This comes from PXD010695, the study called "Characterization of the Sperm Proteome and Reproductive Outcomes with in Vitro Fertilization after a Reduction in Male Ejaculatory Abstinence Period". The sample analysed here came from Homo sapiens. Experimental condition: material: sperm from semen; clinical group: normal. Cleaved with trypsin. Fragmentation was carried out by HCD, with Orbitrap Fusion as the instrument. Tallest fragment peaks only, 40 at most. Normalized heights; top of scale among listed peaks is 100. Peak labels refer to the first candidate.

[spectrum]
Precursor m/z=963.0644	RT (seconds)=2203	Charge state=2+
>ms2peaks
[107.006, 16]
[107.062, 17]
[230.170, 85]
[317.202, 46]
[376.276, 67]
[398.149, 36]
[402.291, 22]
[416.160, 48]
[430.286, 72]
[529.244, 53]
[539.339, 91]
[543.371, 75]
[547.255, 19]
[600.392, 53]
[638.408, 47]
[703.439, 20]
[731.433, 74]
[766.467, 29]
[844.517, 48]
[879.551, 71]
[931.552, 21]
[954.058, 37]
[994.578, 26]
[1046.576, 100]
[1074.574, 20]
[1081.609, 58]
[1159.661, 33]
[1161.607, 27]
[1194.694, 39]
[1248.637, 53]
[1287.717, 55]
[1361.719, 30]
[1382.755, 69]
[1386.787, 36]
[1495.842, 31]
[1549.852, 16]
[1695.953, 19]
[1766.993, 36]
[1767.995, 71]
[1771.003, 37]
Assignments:
230.170 → intact tag
317.202 → b1
376.276 → y1
402.291 → a2
430.286 → b2
539.339 → y2
543.371 → b3
600.392 → b4
638.408 → y3
703.439 → a5
731.433 → b5
766.467 → y4
844.517 → b6
879.551 → y5
931.552 → b7
954.058 → parent-H2O++
994.578 → y6
1046.576 → b8
1081.609 → y7
1159.661 → b9
1194.694 → y8
1287.717 → b10
1382.755 → y10
1386.787 → b11
1495.842 → y11
1549.852 → b12
Top hit: (tmt)-SLLGMLSDLQVYK(tmt), probability 0.99
Modified residues: a TMT 6/10/11-plex tag on the N-terminus and a TMT 6/10/11-plex tag on K13
Precursor mass error: +1.7 ppm
Share of listed intensity explained: 73%
Bonds covered: 12 of 12
Organism: Homo sapiens
Observed mass: 1924.114 Da